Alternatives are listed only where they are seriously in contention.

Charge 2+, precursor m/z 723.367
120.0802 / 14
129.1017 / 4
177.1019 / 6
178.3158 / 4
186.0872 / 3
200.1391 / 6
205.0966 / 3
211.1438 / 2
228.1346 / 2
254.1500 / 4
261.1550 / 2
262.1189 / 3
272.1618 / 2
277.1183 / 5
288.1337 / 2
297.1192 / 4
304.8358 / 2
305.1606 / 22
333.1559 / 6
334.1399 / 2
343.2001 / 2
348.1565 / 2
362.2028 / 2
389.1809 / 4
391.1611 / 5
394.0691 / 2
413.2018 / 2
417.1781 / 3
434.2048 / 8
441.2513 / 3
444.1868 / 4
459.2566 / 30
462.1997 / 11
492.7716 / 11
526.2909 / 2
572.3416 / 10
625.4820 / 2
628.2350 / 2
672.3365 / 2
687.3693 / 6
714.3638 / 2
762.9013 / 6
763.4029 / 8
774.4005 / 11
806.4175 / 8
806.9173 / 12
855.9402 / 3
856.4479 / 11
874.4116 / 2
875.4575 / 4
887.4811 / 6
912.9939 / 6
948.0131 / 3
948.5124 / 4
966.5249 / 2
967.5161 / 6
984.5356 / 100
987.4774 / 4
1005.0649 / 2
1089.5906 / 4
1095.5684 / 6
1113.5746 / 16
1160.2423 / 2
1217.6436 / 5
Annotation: 261.1550 y2 | 362.2028 y3 | 459.2566 y4 | 572.3416 y5 | 687.3693 y6 | 774.4005 y7 | 887.4811 y8 | 984.5356 y9 | 492.7716 y9++ | 1113.5746 y10 | 186.0872 b3 | 333.1559 b4 | 462.1997 b5 | 672.3365 b7 | 987.4774 b10 | 129.1017 y1-H2O | 441.2513 y4-H2O | 966.5249 y9-H2O | 967.5161 y9-NH3 | 1095.5684 y10-H2O | 444.1868 b5-H2O | 305.1606 a4 | 434.2048 a5 | 714.3638 p-H2O++ | 177.1019 internal GF-CO | 205.0966 internal GF | 211.1438 internal PL | 262.1189 internal GGF | 277.1183 internal FE | 334.1399 internal GFE | 391.1611 internal GGFE | 413.2018 internal PLSD | 526.2909 internal PLSDL | 120.0802 imm F
Possible identities:
- AGGFEPLSDLPTNK (confidence 99%)
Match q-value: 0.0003; Measured neutral mass: 1444.719 Da; Order not shown by the fragments: A1-G3, N13-K14

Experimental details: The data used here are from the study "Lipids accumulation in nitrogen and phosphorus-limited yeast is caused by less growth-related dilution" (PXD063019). The study covers Yarrowia lipolytica and Rhodotorula toruloides. Recorded for this sample: strain: IFO0880; material: cells; method: label-free data-dependent acquisition, Orbitrap Fusion Lumos. Protease for the digest: trypsin. Which fragmentation method? HCD.